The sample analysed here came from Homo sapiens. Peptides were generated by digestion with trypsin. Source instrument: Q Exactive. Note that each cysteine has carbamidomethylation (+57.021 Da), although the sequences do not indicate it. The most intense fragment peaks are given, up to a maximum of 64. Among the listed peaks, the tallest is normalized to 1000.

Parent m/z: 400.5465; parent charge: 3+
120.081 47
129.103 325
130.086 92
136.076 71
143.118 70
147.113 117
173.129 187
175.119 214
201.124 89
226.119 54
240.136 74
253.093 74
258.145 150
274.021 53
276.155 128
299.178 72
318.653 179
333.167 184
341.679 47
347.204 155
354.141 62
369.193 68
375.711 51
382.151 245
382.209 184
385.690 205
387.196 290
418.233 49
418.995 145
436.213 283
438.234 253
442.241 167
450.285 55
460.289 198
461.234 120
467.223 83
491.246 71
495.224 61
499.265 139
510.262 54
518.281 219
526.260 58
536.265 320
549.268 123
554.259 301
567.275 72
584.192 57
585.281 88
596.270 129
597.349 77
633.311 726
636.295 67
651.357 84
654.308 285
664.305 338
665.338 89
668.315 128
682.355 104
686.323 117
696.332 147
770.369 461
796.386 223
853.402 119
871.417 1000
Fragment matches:
- y1 +K, 147.113
- y2 +E, 276.155
- y4 +IE, 518.281
- y5 +D, 633.311
- y6 +H, 770.369
- y6(2+), 385.690
- y7 +T, 871.417
- y7(2+), 436.213
- y9(2+) +SI, 536.265
- b6, 682.355
- b6(2+), 341.679
- y1-H2O, 129.103
- y1-NH3, 130.086
- y2-H2O, 258.145
- y7-H2O, 853.402
- b6-NH3, 665.338
- b6-NH3(2+), 333.167
- int(SI-CO), 173.129
- int(SI), 201.124
- int(HD), 253.093
- int(THD), 354.141
- int(ITHD), 467.223
- int(HDIE), 495.224
Leading candidate: KSITHDIEEK
Posterior probability: 99%
Modified residues: none; Molecular formula: C51H86N14O19; Precursor mass error: -1.4 ppm; Intensity explained: 49%; Cleavages seen: 7 of 9; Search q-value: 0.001; Protein: Septin-9 (SEPTIN9, Q9UHD8); Taxon: Homo sapiens; Residues the ladder does not order: S2-I3, I7-E8